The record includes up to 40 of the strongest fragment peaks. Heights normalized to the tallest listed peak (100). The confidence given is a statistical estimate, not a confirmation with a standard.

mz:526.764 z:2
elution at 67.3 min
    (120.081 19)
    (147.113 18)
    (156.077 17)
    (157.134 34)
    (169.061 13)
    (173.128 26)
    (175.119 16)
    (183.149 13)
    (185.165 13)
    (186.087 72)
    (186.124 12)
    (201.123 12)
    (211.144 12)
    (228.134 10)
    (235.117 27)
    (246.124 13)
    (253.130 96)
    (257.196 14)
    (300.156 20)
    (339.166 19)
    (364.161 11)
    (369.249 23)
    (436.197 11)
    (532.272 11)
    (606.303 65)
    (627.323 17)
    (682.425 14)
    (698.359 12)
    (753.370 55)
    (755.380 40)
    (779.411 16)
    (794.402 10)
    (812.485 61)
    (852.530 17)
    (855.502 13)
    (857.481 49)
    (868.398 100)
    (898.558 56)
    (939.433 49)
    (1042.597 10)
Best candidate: LADFGLC(+57.02)TR (confident)
Modifications: carbamidomethylation on C7
Theoretical neutral mass: 1051.5121 Da
Cleavages seen: 6 of 8
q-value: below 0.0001
Protein: cAMP-dependent protein kinase (g.17449, A0A1B6FWJ8)
Identified fragments:
F immonium 120.081
a(2) 157.134
y(1) 175.119
b(3) 300.156
y(3) 436.197
y(5) 606.303
y(6) 753.370
y(7) 868.398
y(8) 939.433

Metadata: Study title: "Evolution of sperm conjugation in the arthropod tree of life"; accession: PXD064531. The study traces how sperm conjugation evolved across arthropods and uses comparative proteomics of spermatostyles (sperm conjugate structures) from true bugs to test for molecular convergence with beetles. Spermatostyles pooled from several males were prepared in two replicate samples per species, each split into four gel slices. Digestion was done with trypsin. The experiment used Orbitrap Fusion Lumos as its mass spectrometer.